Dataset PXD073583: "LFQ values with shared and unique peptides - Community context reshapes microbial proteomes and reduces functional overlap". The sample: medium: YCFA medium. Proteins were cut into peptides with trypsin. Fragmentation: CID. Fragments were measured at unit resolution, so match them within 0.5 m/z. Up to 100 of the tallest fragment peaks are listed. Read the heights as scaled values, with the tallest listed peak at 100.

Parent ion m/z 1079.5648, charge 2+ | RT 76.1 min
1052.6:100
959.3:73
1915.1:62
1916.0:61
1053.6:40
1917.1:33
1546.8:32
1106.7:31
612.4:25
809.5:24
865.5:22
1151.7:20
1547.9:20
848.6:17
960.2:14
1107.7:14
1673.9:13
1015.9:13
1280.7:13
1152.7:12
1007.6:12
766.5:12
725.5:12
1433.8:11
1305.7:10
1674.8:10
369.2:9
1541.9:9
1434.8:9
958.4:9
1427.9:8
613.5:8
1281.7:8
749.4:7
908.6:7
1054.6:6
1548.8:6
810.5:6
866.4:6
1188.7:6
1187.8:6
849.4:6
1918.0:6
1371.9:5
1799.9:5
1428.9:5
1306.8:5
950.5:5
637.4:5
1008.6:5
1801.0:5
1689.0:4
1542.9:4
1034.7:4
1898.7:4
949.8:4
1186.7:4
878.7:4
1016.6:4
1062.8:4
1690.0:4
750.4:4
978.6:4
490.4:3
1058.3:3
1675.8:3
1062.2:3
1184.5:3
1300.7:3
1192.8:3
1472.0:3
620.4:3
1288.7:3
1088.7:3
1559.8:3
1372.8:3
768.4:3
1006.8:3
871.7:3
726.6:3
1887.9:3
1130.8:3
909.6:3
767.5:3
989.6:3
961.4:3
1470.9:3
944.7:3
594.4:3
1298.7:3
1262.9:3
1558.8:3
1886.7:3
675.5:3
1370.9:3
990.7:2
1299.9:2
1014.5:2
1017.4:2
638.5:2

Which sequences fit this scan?
KIPMFNFEVPTELPGVDPK
How sure: confident

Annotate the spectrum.
612.4 → y6
725.5 → y7 +L
1052.6 → y10 +PTE
1151.7 → y11 +V
1280.7 → y12 +E
1427.9 → y13 +F
1541.9 → y14 +N
1689.0 → y15 +F
959.3 → y17^2 +PM
1015.9 → y18^2 +I
1007.6 → b8
1106.7 → b9 +V
1433.8 → b12 +PTE
1546.8 → b13 +L
1799.9 → b16 +PGV
1915.1 → b17 +D
594.4 → y6-18
1034.7 → y10-18
989.6 → b8-18
1088.7 → b9-18
1186.7 → b10-17
613.5 → y6+i
726.6 → y7+i
1008.6 → b8+i
1053.6 → y10+i
1107.7 → b9+i
1152.7 → y11+i
1281.7 → y12+i
1428.9 → y13+i
1434.8 → b12+i
1542.9 → y14+i
1547.9 → b13+i
1690.0 → y15+i
1801.0 → b16+i
1916.0 → b17+i

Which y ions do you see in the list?
y6, y7, y10, y11, y12, y13, y14, y15, y17 and y18.

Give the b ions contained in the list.
b8, b9, b12, b13, b16 and b17.

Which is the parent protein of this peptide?
Phosphoenolpyruvate carboxykinase (ATP) (pckA, A0A1M6AEM9, Butyrivibrio fibrisolvens), residues 471 to 489.